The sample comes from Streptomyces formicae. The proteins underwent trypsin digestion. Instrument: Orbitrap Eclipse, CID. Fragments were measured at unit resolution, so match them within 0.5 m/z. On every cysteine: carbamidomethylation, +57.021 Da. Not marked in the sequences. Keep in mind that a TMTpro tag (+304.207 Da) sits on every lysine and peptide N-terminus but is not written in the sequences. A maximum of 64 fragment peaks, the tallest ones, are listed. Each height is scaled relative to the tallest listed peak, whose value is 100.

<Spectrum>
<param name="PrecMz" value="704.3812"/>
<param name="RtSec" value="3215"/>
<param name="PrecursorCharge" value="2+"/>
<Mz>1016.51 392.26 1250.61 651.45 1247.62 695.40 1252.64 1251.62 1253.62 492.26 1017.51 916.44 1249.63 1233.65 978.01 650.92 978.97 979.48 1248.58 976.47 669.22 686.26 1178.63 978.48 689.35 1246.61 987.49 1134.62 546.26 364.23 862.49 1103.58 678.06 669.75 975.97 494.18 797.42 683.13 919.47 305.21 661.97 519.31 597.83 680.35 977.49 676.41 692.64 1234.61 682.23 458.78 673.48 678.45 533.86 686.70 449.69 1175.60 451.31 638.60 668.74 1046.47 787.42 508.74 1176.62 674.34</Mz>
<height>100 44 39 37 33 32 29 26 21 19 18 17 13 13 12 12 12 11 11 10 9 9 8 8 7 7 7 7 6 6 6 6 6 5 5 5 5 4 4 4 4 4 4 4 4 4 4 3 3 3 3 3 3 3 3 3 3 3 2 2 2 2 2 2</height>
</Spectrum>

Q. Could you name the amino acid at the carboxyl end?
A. The residue is arginine (R).

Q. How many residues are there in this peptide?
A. The peptide is 11 residues long.

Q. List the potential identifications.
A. SPGPGSEAFVR
Confidence: 0.99

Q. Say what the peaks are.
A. [(364.23, "a1"), (392.26, "b1"), (492.26, "y4"), (508.74, "y10 2+"), (546.26, "b3"), (695.40, "precursor-H2O 2+"), (787.42, "b6"), (862.49, "y8"), (916.44, "b7"), (919.47, "y9"), (987.49, "b8"), (1016.51, "y10"), (1017.51, "y10 iso1"), (1134.62, "b9"), (1233.65, "b10"), (1234.61, "b10 iso1")]

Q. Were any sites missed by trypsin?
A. There are none.